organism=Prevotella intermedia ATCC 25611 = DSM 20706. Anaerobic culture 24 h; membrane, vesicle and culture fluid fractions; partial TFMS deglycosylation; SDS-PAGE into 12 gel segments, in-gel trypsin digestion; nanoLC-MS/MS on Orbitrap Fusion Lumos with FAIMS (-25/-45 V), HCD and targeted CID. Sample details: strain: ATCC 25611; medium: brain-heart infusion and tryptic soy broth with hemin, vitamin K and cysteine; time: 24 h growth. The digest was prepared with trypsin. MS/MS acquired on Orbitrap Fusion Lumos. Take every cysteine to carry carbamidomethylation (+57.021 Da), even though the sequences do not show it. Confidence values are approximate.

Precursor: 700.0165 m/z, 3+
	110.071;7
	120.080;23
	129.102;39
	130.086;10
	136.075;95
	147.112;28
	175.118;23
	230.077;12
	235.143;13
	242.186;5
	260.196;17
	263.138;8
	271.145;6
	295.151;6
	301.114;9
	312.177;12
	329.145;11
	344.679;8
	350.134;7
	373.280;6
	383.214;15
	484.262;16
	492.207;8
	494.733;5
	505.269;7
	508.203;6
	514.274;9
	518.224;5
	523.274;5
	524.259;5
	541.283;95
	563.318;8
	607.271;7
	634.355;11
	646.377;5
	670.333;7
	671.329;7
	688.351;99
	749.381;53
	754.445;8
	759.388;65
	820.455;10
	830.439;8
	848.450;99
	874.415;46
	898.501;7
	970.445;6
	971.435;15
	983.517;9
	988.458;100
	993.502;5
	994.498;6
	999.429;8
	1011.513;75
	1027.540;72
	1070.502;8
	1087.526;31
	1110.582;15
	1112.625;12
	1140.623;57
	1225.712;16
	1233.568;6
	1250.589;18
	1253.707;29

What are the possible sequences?
* KLASYADVYVNDAFGTAHR: almost certain

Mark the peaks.
imm. H (110.071); imm. F (120.080); imm. Y (136.075); y1 (175.118); int(ND) (230.077); int(VY-28) (235.143); b2 (242.186); int(VY) (263.138); y5(2+) (271.145); y2-17 (295.151); int(NDA) (301.114); y2 (312.177); int(VND) (329.145); y6(2+) (344.679); int(YAD) (350.134); y3 (383.214); y4 (484.262); int(YVND) (492.207); y9(2+) (494.733); y5-18 (523.274); y5-17 (524.259); y5 (541.283); b5 (563.318); b6 (634.355); b12(2+) (670.333); y6-17 (671.329); y6 (688.351); b7 (749.381); y7 (759.388); a8 (820.455); b8-18 (830.439); b8 (848.450); y8 (874.415); y9-18 (970.445); y9-17 (971.435); a9 (983.517); y9 (988.458); b9-18 (993.502); b9-18 13C (994.498); b9 (1011.513); y10-17 (1070.502); y10 (1087.526); b10 (1110.582); y11-17 (1233.568); y11 (1250.589)
Another precursor seems to contribute: IRELLEGSELIK [z=2] - y1 (147.112); y2 (260.196); y3 (373.280); y6 (646.377); b6 (754.445); b8 (898.501); b9 (1027.540); b10 (1140.623); b11 (1253.707)